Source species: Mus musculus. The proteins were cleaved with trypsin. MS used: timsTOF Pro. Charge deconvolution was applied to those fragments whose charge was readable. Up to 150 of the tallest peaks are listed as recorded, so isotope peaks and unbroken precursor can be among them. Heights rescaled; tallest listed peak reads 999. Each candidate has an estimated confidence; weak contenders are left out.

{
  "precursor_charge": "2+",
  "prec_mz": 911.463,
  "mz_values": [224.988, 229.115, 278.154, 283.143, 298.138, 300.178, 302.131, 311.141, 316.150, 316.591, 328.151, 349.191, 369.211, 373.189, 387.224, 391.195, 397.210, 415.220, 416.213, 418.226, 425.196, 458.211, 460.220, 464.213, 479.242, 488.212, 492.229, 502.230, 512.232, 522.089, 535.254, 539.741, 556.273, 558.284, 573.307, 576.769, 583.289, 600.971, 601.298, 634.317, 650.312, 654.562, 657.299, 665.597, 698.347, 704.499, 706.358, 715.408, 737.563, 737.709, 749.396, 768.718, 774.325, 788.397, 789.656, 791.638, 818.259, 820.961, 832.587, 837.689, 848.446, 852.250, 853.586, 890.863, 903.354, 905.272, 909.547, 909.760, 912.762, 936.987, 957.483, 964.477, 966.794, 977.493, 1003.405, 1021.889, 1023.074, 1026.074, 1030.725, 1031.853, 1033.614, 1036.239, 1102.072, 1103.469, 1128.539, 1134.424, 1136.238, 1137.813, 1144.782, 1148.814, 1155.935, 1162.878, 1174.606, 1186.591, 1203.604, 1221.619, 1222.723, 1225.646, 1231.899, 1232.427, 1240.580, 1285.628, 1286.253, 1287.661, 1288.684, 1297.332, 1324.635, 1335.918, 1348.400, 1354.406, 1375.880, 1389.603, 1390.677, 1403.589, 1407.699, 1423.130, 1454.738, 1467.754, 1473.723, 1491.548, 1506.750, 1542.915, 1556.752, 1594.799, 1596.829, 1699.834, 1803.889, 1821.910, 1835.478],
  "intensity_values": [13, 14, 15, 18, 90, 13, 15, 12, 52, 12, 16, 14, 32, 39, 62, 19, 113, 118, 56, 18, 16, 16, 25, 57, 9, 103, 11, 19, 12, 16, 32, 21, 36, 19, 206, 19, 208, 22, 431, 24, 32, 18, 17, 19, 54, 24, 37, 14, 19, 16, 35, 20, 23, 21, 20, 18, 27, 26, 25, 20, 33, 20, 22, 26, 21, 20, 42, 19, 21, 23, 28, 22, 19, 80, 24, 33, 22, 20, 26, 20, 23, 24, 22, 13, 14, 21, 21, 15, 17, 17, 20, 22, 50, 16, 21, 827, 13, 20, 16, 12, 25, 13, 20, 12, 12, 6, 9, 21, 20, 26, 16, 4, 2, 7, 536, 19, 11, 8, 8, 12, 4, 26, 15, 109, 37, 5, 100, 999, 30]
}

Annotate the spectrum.
278.154: y2 +MK
349.191: y3 +A
464.213: y4 +D
535.254: y5 +A
634.317: y6 +V
848.446: y7 +K[+86.0368]
977.493: y8 +E
1221.619: y10 +PF
1407.699: y11 +W
1506.750: y12 +V
229.115: b2 +ID
316.150: b3 +S
415.220: b4 +V
601.298: b5 +W
698.347: b6 +P
1287.661: b10
1473.723: b12 +AD
416.213: y7-NH3²⁺
1203.604: y10-H2O
1390.677: y11-NH3
788.397: y13-H2O²⁺
298.138: b3-H2O
397.210: b4-H2O
583.289: b5-H2O
387.224: a4
1821.910: parent
373.189: int. SVW
488.212: int. DSVW

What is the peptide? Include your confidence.
IDSVWPFEK[+86.0368]VADAMK
Probability correct: 0.90

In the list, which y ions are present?
y2, y3, y4, y5, y6, y7, y8, y10, y11 and y12.

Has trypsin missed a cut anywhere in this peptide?
Missed sites: 0.

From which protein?
Synaptic vesicle membrane protein VAT-1 homolog (Vat1, Q62465), residues 371 to 385.